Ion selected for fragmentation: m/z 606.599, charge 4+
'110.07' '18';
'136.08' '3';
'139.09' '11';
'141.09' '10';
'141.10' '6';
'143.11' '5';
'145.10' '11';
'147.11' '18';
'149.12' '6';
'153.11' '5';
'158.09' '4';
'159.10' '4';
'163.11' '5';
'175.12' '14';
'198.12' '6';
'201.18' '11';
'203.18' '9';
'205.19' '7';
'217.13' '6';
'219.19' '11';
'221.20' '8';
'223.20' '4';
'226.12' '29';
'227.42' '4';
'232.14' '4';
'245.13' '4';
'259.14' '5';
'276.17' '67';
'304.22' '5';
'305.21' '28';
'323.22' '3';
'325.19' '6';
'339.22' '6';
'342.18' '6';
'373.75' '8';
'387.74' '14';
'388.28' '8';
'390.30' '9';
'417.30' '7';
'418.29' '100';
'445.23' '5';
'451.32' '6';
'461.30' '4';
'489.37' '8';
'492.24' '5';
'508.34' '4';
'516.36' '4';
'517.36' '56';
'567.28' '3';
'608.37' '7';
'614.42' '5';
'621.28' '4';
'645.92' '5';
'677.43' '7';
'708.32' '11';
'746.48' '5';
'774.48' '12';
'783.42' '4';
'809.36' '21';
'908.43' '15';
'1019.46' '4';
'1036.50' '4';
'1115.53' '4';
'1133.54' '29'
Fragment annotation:
y1-17 158.09
y1 175.12
int PQ-28 198.12
int PF-28 217.13
int PQ 226.12
int PF 245.13
y2-17 259.14
y2 276.17
int PQV 325.19
int PPF 342.18
a1 390.30
b1 418.29
a2 489.37
y4 492.24
b2 517.36
y10(2+) 567.28
b3 614.42
y5 621.28
b6(2+) 645.92
int PFK[iTRAQ8plex] 677.43
y6 708.32
int PPFK[iTRAQ8plex] 774.48
y11(2+) 783.42
y7 809.36
y8 908.43
y9-17 1019.46
y9 1036.50
y10-18 1115.53
y10 1133.54
Putative IDs:
1. [iTRAQ8plex]-LVPPFK[iTRAQ8plex]PQVTSETDTR (secure)
Elemental formula: C95[13C]14H179N27[15N]2O32; Theoretical neutral mass: 2422.3681 Da; Bonds covered: 13 of 15; Neutral mass: 2422.367 Da

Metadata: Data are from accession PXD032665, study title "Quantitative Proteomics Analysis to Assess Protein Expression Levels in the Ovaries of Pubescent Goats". Source species: Capra hircus. Experimental condition: strain: Anhui white goat; material: ovary; itraq mix: prepubertal and pubertal ovaries. Enzyme used for proteolysis: trypsin. Instrument for these spectra: Q Exactive HF.